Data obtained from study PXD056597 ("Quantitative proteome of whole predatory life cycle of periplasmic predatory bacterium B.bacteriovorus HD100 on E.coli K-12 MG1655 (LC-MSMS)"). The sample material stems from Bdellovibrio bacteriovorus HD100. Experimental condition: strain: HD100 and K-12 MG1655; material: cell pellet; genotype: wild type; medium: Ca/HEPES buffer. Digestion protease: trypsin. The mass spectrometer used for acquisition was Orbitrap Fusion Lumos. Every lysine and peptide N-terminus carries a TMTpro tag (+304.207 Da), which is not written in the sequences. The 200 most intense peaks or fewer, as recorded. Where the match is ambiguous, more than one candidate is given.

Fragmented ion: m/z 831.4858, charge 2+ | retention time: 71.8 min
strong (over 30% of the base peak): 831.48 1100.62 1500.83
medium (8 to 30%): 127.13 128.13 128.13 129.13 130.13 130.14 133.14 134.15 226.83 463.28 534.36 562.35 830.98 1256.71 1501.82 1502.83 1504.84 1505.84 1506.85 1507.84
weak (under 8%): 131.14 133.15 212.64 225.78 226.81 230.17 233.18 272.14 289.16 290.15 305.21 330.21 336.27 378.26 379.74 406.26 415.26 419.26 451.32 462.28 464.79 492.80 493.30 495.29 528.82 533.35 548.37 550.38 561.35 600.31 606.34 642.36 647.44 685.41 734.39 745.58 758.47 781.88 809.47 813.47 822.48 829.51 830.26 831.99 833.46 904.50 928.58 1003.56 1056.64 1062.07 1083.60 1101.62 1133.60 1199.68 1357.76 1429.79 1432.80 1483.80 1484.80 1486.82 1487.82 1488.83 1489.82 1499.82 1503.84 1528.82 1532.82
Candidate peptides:
1. TGVPVAVGAFAVNR, 0.99
Calculated monoisotopic mass: 1660.9585 Da; Mass error: -0.9 ppm; Bonds covered: 9 of 13; Protein: AtoB protein (atoB, Q6MQQ6); Stretches of unproven order: G8-A9, F10-V12, N13-R14
Assignments: 127.13: reporter, 128.13: reporter, 128.13: reporter, 129.13: reporter, 130.13: reporter, 130.14: reporter, 131.14: reporter, 133.14: reporter, 133.15: reporter, 134.15: reporter, 272.14: y2-NH3+, 289.16: y2+, 290.15: internal AFA, 305.21: cleaved tag, 378.26: a1+, 406.26: b1+, 463.28: b2+, 495.29: internal PVAVGA, 534.36: a3+, 562.35: b3+, 606.34: y5+, 734.39: y7+, 758.47: b5+, 822.48: parent-H2O++, 829.51: b6+, 831.48: parent++, 831.99: parent++ 13C, 833.46: y8+, 904.50: y9+, 928.58: b7+, 1003.56: y10+, 1056.64: b9+, 1083.60: y11-NH3+, 1100.62: y11+, 1101.62: y11+ 13C, 1199.68: y12+, 1256.71: y13+